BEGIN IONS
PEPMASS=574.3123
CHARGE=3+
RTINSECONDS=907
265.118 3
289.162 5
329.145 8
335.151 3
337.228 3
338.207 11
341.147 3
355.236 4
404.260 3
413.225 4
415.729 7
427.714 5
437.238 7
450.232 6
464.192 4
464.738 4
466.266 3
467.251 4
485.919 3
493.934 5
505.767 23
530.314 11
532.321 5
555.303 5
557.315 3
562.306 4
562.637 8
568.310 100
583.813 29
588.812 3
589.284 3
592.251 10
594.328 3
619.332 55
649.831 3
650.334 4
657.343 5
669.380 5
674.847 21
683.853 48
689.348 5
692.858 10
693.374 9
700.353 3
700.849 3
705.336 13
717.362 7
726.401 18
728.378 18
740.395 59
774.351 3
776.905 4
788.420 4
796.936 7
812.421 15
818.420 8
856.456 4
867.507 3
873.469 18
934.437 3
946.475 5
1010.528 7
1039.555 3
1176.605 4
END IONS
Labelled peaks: {"404.26": "y3 +TKR", "532.32": "y4 +Q", "669.38": "y5 +H", "726.40": "y6 +G", "873.47": "y7 +F", "437.24": "y7++", "1010.53": "y8 +H", "505.77": "y8++", "583.81": "y10++ +GV", "619.33": "y11++ +A", "683.85": "y12++ +E", "740.40": "y13++ +L", "493.93": "y13+++", "796.94": "y14++ +L", "355.24": "b3 +QLL", "674.85": "y12-H2O++", "788.42": "y14-NH3++", "338.21": "b3-NH3", "466.27": "b4-H2O", "467.25": "b4-NH3", "594.33": "b6-H2O", "415.73": "b8-H2O++", "650.33": "b12-H2O++", "568.31": "precursor-H2O+++"}
Call: QLLEAGVHFGHQTKR
Certainty: very high, 99%
Lower-ranked matches: none close
PTMs: none
Formula: C76H121N25O21
Calculated mass: 1719.9169 Da
Intensity explained: 66%
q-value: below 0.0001
Source protein: Small ribosomal subunit protein uS2 (rpsB, Q1D1H9)
Taxon: Myxococcus xanthus
Measured neutral mass: 1719.915 Da
Order not shown by the fragments: G6-V7, T13-R15
Probably mixed in: AEQLLQEC[+57.0215]R, charge 2, m/z 573.78; its peaks: b3 329.15, y2 335.15, y3 464.19, y4 592.25, y5 705.34, b7 812.42, y6 818.42, y7 946.48

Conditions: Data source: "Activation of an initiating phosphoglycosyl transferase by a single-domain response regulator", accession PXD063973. The sample was obtained from Myxococcus xanthus DK 1622. Cells grown exponentially in 1% CTT broth; whole-cell SLS lysis, trypsin digest and DIA, or biotin labelling, streptavidin pull-down and on-bead digest with DDA; nanoLC C18, Orbitrap Exploris 480, HCD. Experimental condition: strain: DK1622 background; material: cells. Cleaved with trypsin. Acquisition details: instrument Orbitrap Exploris 480, fragmentation HCD.